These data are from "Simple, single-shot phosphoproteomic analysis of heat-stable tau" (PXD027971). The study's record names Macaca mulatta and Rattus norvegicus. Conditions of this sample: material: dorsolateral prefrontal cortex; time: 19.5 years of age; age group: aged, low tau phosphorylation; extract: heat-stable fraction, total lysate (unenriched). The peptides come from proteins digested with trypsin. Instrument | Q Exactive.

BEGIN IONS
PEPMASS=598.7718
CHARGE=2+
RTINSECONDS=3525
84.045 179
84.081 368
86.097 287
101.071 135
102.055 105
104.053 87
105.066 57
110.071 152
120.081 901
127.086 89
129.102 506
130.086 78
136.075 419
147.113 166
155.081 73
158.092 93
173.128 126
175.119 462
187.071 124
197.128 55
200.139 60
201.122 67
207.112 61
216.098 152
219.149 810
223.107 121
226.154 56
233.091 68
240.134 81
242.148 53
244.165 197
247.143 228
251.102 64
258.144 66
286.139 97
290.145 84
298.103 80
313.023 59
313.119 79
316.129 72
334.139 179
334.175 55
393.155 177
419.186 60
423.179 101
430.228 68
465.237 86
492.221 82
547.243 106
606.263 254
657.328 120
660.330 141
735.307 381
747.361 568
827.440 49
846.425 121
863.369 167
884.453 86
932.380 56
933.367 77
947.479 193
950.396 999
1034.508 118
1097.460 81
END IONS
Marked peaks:
- 175.12: y1 +R
- 290.15: y2 +D
- 393.16: y3 +C
- 492.22: y4 +V
- 606.26: y5 +N
- 735.31: y6 +E
- 863.37: y7 +Q
- 950.40: y8 +S
- 1097.46: y9 +F
- 247.14: b2 +VF
- 334.18: b3 +S
- 158.09: y1-NH3
- 423.18: y7-H2O^2+
- 932.38: y8-H2O
- 933.37: y8-NH3
- 219.15: a2
- 216.10: internal SQ
- 84.05: E-H2O immonium
- 101.07: Q immonium
- 102.06: E immonium
- 120.08: F immonium
Peptide matches:
1) VFSQENVCDR: 99%
Modified residues: none
Chemical formula: C49H77N15O18S
Calculated monoisotopic mass: 1195.5292 Da
Mass error: -0.1 ppm
Observed mass: 1195.529 Da
Order not shown by the fragments: none